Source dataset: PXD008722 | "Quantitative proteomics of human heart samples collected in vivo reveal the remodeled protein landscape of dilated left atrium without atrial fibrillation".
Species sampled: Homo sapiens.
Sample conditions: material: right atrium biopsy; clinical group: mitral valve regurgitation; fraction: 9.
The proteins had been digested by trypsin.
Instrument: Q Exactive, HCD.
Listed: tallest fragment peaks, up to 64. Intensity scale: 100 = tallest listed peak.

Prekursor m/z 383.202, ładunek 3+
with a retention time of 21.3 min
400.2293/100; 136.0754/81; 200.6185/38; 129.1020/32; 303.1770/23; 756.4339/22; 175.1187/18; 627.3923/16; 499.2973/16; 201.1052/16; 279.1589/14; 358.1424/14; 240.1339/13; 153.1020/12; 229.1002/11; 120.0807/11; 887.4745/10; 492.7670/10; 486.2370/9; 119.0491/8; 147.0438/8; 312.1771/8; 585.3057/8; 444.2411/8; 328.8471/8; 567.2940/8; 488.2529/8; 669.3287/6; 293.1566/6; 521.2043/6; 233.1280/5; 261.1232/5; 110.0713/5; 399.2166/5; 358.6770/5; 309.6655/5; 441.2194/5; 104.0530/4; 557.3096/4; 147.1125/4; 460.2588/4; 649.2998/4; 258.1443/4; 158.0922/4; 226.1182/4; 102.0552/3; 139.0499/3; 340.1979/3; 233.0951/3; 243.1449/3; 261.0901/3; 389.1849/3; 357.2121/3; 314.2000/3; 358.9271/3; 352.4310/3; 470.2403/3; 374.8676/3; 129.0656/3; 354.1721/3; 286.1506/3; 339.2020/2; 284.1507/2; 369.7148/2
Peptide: YPMEKVPGAR
Confidence: 99%
PTMs: none
Theoretical neutral mass: 1146.5856 Da
Matched intensity: 74%
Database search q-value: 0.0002
Source protein: Dysferlin (DYSF, O75923)
Residues: 838-847
Species: Homo sapiens
Order taken from the database: G8-A9
Annotated peaks:
- E immonium, 102.06
- M immonium, 104.05
- int(GA), 129.07
- Y immonium, 136.08
- y1-NH3, 158.09
- y1, 175.12
- y4 2+, 200.62
- int(PM-CO), 201.11
- int(PGA), 226.12
- int(PM), 229.10
- int(ME-CO), 233.10
- a2, 233.13
- int(EK-H2O), 240.13
- int(EK), 258.14
- int(ME), 261.09
- b2, 261.12
- y3-NH3, 286.15
- y3, 303.18
- y6 2+, 314.20
- y9 3+, 328.85
- int(EKV-H2O), 339.20
- int(EKV), 357.21
- int(PME), 358.14
- y7-H2O 2+, 369.71
- int(MEK), 389.18
- y4, 400.23
- y8 2+, 444.24
- int(PMEK), 486.24
- int(MEKV), 488.25
- y9 2+, 492.77
- y5, 499.30
- b4, 521.20
- int(PMEKV), 585.31
- y6, 627.39
- b5, 649.30
- y7, 756.43
- y8, 887.47